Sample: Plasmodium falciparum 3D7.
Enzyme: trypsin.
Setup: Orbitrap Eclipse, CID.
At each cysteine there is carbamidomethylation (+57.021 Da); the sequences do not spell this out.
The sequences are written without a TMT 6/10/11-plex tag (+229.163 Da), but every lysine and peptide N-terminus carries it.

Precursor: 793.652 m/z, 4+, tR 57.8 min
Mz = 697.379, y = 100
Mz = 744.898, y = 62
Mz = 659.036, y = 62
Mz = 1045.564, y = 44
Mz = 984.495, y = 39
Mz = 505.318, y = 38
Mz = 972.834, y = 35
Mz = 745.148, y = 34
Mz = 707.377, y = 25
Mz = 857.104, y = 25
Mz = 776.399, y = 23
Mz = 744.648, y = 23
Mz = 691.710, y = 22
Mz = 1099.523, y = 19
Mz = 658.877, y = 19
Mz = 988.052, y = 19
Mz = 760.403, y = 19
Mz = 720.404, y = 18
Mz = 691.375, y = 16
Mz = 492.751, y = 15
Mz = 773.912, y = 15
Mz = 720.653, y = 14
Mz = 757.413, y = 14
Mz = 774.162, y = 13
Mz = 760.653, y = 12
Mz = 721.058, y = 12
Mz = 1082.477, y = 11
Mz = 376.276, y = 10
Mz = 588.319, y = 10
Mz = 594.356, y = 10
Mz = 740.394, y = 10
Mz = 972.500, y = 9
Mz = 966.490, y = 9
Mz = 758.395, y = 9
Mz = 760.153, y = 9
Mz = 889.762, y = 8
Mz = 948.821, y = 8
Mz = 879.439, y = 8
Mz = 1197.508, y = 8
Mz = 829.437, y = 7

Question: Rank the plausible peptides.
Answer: TQELKEEGKEDDAHS[Phospho]SDEK [highly likely, 95%]

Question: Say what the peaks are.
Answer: y1 (376.276), y2 (505.318), y4 (707.377), y7 (1082.477), y8 (1197.508), b3 (588.319), b6++ (594.356), b7++ (658.877), b11++ (988.052), b11+++ (659.036), b12++ (1045.564), b12+++ (697.379), b13+++ (721.058), b17+++ (889.762), y5-H3PO4 (776.399), y7-H3PO4 (984.495), y7-H3PO4++ (492.751), y8-H3PO4 (1099.523), y12-H3PO4++ (879.439)

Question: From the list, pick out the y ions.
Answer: y1, y2, y4, y7 and y8.